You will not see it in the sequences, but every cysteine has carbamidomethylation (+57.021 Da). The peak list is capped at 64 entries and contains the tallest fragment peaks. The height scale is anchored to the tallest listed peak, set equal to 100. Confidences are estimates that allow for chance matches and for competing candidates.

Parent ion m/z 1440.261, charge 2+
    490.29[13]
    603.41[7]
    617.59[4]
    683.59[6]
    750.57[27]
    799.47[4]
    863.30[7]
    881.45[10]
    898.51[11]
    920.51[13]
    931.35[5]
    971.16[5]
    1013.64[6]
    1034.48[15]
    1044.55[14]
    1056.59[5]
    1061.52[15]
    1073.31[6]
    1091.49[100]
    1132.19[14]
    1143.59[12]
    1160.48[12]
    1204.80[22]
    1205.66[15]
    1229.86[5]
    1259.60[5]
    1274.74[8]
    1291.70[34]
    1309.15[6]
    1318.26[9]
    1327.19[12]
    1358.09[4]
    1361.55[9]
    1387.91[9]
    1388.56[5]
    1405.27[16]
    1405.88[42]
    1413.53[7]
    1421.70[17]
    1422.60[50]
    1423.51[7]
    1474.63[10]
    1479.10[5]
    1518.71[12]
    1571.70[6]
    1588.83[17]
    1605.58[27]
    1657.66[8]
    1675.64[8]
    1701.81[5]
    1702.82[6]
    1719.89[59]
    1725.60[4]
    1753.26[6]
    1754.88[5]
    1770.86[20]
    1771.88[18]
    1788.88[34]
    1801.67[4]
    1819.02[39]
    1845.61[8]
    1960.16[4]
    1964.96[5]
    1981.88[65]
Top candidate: ILNEFPLAYVNSINSIGNGLFIDVEK (0.99)
Modifications: none; Chemical formula: C133H207N31O40; Monoisotopic mass: 2878.5117 Da; Cleavages seen: 17 of 25; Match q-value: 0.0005; Stretches of unproven order: N3-F5, P6-A8, D23-K26
Peak identities:
    490.29[13] y4
    603.41[7] y5
    617.59[4] n/a
    683.59[6] n/a
    750.57[27] y6
    799.47[4] a7
    863.30[7] y7
    881.45[10] b8-NH3
    898.51[11] b8
    920.51[13] y8
    931.35[5] n/a
    971.16[5] n/a
    1013.64[6] n/a
    1034.48[15] y9
    1044.55[14] b9-NH3
    1056.59[5] n/a
    1061.52[15] b9
    1073.31[6] n/a
    1091.49[100] y10
    1132.19[14] y21^2
    1143.59[12] b10-NH3
    1160.48[12] b10
    1204.80[22] y11
    1205.66[15] y11 isotope
    1229.86[5] n/a
    1259.60[5] n/a
    1274.74[8] b11
    1291.70[34] y12
    1309.15[6] n/a
    1318.26[9] y24-H2O^2
    1327.19[12] y24^2
    1358.09[4] n/a
    1361.55[9] b12
    1387.91[9] n/a
    1388.56[5] y13-NH3
    1405.27[16] n/a
    1405.88[42] y13
    1413.53[7] n/a
    1421.70[17] n/a
    1422.60[50] n/a
    1423.51[7] n/a
    1474.63[10] b13
    1479.10[5] n/a
    1518.71[12] y14
    1571.70[6] b14-NH3
    1588.83[17] b14
    1605.58[27] y15
    1657.66[8] b15-H2O
    1675.64[8] b15
    1701.81[5] y16-H2O
    1702.82[6] y16-NH3
    1719.89[59] y16
    1725.60[4] n/a
    1753.26[6] n/a
    1754.88[5] n/a
    1770.86[20] b16-H2O
    1771.88[18] n/a
    1788.88[34] b16
    1801.67[4] n/a
    1819.02[39] y17
    1845.61[8] n/a
    1960.16[4] b18
    1964.96[5] y18-NH3
    1981.88[65] y18

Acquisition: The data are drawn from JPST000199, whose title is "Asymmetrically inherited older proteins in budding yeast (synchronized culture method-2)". The origin of the sample is Saccharomyces cerevisiae. Sample details: run type: fraction series; material: mother cells; time: one synchronized cell cycle from virgin G1 cells; fraction: 3. Cleavage enzyme: trypsin. Tandem mass spectra were obtained on LTQ Orbitrap. Low-resolution MS/MS; allow 0.5 m/z on fragment masses.